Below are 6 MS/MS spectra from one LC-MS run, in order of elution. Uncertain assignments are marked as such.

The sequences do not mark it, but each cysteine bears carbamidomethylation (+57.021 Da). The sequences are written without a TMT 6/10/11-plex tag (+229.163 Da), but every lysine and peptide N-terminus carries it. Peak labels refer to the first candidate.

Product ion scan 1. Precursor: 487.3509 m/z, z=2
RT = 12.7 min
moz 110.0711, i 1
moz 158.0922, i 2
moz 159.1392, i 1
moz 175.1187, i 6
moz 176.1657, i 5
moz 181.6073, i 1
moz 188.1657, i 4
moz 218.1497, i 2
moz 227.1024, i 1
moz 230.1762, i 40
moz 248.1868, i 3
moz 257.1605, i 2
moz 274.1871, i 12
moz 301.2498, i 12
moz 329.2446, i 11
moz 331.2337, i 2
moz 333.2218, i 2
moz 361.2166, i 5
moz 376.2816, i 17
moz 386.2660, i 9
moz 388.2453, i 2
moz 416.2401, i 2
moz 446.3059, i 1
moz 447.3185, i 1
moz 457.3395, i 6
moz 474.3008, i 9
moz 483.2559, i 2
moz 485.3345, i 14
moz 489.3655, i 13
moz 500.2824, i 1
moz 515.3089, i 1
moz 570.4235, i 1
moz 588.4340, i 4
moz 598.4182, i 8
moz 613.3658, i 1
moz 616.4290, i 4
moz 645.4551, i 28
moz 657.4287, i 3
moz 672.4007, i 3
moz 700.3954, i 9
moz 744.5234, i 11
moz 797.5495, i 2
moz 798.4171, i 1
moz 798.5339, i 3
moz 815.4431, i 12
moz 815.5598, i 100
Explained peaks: none made
Interpretation: not identified

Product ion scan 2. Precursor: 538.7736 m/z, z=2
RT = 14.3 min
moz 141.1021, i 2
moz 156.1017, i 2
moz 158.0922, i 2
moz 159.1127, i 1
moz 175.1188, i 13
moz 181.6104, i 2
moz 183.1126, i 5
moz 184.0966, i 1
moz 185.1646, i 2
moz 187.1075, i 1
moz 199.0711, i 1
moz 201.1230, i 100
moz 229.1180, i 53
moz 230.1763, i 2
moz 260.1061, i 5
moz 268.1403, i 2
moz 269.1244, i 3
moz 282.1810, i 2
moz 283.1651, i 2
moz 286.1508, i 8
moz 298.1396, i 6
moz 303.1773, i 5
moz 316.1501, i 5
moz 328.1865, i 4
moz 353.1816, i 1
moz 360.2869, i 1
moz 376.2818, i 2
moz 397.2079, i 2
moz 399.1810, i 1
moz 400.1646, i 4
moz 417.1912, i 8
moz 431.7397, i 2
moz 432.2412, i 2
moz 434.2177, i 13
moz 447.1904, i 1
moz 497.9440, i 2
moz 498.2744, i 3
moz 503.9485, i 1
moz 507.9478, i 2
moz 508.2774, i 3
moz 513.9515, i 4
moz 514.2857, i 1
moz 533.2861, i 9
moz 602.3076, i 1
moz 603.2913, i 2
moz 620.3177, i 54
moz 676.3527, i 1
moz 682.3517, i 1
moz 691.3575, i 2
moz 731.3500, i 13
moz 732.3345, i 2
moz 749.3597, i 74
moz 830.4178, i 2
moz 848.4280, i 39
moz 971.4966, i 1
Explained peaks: none made
Interpretation: no confident match

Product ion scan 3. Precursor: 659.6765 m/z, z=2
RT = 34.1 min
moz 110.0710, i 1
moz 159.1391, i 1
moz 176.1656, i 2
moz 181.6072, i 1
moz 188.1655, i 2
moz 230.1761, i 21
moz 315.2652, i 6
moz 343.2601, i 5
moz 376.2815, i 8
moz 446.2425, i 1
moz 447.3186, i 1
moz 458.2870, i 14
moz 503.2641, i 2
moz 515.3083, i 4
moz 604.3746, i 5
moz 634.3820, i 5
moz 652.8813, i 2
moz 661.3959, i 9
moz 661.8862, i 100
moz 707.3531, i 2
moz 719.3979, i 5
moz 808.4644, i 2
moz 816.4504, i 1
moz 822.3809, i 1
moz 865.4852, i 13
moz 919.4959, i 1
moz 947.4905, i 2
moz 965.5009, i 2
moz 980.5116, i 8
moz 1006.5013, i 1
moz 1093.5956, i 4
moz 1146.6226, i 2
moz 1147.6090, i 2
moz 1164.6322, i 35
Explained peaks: none made
Interpretation: no confident match

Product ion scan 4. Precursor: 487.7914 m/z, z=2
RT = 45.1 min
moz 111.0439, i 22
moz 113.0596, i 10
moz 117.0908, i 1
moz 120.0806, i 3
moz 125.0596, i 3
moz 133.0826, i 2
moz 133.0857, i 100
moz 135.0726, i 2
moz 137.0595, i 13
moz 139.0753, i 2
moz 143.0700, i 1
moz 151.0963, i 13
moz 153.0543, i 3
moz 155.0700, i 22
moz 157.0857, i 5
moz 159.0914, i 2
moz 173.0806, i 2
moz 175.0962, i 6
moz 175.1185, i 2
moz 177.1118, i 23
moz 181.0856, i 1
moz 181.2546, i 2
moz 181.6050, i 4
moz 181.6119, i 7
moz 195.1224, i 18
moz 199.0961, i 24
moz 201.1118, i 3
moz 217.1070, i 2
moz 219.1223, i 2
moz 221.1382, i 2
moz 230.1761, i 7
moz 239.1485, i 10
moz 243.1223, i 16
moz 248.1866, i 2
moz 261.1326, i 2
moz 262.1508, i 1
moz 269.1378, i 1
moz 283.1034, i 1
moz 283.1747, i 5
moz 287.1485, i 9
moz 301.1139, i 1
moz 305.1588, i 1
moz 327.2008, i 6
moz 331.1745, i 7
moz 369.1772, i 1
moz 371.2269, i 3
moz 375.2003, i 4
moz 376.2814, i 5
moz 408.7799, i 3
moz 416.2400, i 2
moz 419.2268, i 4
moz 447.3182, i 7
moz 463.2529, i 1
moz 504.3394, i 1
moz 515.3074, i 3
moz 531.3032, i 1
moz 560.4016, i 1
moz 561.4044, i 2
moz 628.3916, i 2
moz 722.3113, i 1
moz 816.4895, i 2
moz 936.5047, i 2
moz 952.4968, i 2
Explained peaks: none made
Interpretation: unknown

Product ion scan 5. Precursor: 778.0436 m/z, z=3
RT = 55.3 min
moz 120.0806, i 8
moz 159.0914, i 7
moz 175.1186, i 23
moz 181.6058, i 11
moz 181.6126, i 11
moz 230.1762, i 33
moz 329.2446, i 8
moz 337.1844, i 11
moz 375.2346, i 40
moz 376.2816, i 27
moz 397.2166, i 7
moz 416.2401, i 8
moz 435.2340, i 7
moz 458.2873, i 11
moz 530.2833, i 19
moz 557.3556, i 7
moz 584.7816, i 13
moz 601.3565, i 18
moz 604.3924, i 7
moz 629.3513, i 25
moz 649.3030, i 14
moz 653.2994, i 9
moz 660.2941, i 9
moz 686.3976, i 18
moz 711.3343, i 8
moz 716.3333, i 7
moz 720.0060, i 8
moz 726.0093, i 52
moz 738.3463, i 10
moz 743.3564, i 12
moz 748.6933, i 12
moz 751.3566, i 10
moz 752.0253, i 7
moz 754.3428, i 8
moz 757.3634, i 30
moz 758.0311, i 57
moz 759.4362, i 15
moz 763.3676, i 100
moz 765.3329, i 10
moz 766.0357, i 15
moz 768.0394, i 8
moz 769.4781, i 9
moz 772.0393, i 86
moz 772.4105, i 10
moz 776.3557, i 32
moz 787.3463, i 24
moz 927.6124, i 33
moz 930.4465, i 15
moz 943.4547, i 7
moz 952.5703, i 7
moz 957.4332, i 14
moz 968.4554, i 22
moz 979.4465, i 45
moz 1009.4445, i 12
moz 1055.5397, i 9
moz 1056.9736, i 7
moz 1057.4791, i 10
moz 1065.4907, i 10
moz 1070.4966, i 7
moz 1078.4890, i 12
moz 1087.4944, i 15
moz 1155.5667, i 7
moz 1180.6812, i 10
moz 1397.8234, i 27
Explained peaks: none made
Interpretation: not identified

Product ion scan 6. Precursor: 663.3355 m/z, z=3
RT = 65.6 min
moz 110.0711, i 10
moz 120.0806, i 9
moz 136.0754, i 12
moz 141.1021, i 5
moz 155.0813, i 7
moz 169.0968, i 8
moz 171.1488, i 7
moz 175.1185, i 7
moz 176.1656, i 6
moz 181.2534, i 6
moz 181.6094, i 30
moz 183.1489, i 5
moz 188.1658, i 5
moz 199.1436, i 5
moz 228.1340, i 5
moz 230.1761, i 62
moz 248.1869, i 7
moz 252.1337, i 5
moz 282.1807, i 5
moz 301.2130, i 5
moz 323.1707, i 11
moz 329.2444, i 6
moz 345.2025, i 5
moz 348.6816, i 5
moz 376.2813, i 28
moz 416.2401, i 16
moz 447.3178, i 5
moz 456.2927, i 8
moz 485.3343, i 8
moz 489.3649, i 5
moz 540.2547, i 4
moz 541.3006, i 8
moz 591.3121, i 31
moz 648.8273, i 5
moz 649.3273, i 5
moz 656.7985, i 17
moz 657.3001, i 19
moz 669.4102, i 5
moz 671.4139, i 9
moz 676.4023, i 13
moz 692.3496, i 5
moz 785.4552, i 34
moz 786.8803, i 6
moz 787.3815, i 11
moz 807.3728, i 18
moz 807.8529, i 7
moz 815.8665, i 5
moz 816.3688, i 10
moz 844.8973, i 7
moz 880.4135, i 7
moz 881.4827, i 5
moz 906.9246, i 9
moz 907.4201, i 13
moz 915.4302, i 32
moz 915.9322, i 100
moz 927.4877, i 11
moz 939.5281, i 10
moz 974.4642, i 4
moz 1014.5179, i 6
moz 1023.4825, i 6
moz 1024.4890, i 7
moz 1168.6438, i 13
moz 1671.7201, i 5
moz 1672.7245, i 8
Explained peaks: none made
Interpretation: no confident match

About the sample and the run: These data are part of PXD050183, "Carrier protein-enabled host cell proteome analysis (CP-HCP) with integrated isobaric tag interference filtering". Sample source (organism): Escherichia coli. Proteins were proteolysed with trypsin. Fragmentation: HCD; instrument: Orbitrap Fusion.